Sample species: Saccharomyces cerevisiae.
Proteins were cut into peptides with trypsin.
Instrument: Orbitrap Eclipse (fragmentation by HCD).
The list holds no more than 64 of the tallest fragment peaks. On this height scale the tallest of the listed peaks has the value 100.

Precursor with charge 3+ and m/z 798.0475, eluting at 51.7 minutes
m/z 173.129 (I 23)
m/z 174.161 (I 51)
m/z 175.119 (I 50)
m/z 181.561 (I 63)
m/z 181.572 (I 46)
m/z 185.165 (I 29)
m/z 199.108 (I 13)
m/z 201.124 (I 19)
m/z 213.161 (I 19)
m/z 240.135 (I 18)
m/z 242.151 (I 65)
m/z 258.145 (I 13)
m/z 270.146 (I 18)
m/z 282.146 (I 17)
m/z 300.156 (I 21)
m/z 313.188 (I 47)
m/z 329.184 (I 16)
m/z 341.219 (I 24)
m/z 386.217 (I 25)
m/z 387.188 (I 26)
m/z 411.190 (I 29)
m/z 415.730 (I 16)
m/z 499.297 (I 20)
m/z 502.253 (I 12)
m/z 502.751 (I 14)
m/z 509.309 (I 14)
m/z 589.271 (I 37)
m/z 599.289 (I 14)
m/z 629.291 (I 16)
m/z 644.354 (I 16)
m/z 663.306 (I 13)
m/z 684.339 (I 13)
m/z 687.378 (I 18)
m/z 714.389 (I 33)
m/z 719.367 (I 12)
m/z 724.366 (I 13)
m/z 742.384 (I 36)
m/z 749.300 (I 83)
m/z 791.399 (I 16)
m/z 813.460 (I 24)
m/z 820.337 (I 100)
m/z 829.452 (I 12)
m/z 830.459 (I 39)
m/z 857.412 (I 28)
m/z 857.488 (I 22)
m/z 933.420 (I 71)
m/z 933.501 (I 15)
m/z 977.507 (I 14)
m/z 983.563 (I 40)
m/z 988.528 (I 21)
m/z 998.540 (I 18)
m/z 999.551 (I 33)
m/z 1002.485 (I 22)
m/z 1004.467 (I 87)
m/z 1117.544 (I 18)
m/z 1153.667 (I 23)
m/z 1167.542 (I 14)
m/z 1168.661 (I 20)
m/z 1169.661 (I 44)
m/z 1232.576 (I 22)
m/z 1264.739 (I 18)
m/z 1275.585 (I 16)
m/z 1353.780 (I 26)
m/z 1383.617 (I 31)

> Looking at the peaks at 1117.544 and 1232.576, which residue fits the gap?
Observed 115.032, residue mass 115.027, matched to aspartate (D).

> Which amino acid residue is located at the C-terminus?
Arginine, written R.

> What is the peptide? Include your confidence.
TVQQDGIM(+15.99)TK(+42.01)DLALAC(+57.02)GNNER (very strong)

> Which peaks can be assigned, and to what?
173.129: a_2; 175.119: y_1; 201.124: b_2; 300.156: int(DLA); 329.184: b_3; 387.188: int(TK(+42.01)D); 589.271: y_5; 629.291: b_6; 724.366: b_7-H2O; 742.384: b_7; 749.300: y_6; 820.337: y_7; 933.420: y_8; 1004.467: y_9; 1117.544: y_10; 1232.576: y_11; 1275.585: b_11

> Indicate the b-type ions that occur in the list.
b2, b3, b6, b7 and b11.